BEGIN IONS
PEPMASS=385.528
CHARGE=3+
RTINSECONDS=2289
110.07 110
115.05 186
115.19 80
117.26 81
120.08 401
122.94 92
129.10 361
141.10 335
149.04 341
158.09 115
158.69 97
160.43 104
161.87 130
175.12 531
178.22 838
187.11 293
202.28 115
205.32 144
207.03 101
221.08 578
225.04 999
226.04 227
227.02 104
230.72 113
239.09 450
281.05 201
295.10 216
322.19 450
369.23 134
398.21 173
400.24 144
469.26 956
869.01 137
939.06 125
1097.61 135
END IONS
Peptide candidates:
1) NNQSK[+114.0429]FFR (confidence 90%)
Modified residues: a diglycine remnant of ubiquitin on K5; Elemental formula: C50H75N17O15; Calculated mass: 1153.5629 Da; Explained intensity: 26%; Cleavages seen: 3 of 7; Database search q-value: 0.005
Ion assignments:
immonium F: 120.08
y1-17: 158.09
y1: 175.12
y2: 322.19
y3: 469.26

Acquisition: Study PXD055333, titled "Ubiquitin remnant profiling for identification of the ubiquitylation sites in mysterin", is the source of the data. Species: Homo sapiens. Sample details: strain: HEK293T; material: cells; genotype: mysterin RING finger and ATPase mutant (H4014N/K2426A/K2775A) overexpression; extract: K-ε-GG ubiquitin remnant peptide enrichment. Protein cleavage by trypsin. Instrument used: Orbitrap Fusion Lumos. Fragmentation used: HCD.